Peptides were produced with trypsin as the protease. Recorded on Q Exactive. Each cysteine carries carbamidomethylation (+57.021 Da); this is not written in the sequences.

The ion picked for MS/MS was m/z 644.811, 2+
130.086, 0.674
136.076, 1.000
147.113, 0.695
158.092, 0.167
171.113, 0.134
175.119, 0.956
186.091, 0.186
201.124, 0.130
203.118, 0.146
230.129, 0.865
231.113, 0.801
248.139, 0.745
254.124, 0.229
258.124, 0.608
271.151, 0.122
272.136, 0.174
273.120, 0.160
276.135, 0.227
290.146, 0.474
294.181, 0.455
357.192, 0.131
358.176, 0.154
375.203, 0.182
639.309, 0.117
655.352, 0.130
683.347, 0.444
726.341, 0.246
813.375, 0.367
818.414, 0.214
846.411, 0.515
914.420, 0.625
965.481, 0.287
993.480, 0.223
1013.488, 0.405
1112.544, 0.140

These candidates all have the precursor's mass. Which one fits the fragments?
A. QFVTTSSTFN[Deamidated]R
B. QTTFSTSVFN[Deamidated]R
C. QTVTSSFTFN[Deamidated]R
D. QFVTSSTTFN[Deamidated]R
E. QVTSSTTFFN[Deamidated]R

QFVTSSTTFN[Deamidated]R (D).

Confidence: 95%
What each peak is: {"y1": 175.119, "a2": 248.139, "y8": 914.420, "b2-H2O": 258.124, "y2": 290.146, "y9": 1013.488, "y7": 813.375, "y6": 726.341, "b2": 276.135, "b3": 375.203, "y2-H2O": 272.136, "y1-NH3": 158.092, "y2-NH3": 273.120, "b3-NH3": 358.176, "b3-H2O": 357.192, "internal VT": 201.124, "y5": 639.309}